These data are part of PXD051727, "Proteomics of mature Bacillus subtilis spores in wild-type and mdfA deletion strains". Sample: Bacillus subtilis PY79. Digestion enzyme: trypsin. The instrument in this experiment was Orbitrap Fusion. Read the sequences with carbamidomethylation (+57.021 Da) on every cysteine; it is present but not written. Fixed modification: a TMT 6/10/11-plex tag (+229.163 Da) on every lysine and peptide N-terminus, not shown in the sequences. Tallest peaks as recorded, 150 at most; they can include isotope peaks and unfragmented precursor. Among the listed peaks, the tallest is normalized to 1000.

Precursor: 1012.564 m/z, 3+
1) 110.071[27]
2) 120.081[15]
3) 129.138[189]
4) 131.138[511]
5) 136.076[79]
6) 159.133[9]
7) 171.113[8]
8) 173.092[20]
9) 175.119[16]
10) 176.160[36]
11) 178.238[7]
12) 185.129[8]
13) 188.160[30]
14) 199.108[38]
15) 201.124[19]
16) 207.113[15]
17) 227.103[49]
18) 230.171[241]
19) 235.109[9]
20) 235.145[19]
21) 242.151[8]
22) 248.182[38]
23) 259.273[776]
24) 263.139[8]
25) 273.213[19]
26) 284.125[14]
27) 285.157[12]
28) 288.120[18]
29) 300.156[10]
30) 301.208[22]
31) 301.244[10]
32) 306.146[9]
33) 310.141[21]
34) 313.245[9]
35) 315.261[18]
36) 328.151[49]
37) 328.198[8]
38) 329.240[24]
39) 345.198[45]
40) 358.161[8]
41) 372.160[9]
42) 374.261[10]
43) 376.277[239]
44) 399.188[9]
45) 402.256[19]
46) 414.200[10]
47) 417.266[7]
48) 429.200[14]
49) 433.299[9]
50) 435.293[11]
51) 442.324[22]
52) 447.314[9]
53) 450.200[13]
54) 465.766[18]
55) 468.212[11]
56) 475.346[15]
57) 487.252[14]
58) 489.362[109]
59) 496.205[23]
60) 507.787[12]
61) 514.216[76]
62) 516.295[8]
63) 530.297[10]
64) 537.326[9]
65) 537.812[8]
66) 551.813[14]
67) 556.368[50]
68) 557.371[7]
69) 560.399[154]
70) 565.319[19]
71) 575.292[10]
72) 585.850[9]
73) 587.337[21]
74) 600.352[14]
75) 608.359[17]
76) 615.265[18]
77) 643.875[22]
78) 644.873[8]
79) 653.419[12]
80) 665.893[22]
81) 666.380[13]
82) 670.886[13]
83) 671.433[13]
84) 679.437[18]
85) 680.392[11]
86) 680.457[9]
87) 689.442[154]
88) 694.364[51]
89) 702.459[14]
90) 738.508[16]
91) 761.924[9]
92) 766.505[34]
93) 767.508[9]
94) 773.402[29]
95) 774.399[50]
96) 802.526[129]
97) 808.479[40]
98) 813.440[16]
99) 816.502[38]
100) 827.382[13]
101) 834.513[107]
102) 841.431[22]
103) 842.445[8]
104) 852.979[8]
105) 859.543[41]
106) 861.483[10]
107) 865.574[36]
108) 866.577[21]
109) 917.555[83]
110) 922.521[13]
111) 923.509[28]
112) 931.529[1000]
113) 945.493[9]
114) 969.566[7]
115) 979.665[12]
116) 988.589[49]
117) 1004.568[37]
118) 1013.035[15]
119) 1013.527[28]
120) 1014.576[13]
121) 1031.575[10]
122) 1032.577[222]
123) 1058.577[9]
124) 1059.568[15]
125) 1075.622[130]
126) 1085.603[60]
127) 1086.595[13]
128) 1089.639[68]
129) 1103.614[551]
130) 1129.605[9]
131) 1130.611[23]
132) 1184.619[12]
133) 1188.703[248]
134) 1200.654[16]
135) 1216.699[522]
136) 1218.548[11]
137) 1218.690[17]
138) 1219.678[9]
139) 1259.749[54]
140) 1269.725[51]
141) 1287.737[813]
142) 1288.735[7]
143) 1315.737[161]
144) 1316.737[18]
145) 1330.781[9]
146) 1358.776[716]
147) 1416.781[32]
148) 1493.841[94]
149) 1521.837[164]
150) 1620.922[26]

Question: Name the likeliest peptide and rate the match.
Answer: DKGGNTAIAAYVTPETADIEALK
ID confidence: 0.99

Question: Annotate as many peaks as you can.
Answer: reporter at 129.138, reporter at 131.138, imm Y at 136.076, cleaved tag at 230.171, b1 at 345.198, y1 at 376.277, y2 at 489.362, b6-NH3++ at 507.787, b6++ at 516.295, b7++ at 551.813, y3 at 560.399, b8++ at 608.359, b9++ at 643.875, b10-NH3++ at 670.886, y4-H2O at 671.433, y4 at 689.442, b2 at 702.459, y5 at 802.526, b4 at 816.502, y6 at 917.555, y7 at 988.589, b6-NH3 at 1014.576, b7-NH3 at 1085.603, y8 at 1089.639, y20-NH3++ at 1130.611, y9 at 1218.690, b9-NH3 at 1269.725, y10 at 1315.737, y10 isotope at 1316.737, y11 at 1416.781

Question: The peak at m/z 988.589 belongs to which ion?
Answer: The m/z 988.589 peak is y7, meaning the last 7 residues (ADIEALK), charge 1+.

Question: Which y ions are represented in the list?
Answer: y1, y2, y3, y4, y5, y6, y7, y8, y9, y10 and y11.

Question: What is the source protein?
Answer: Surfactin synthase subunit 2 (srfAB, Q04747), residues 2963 to 2985.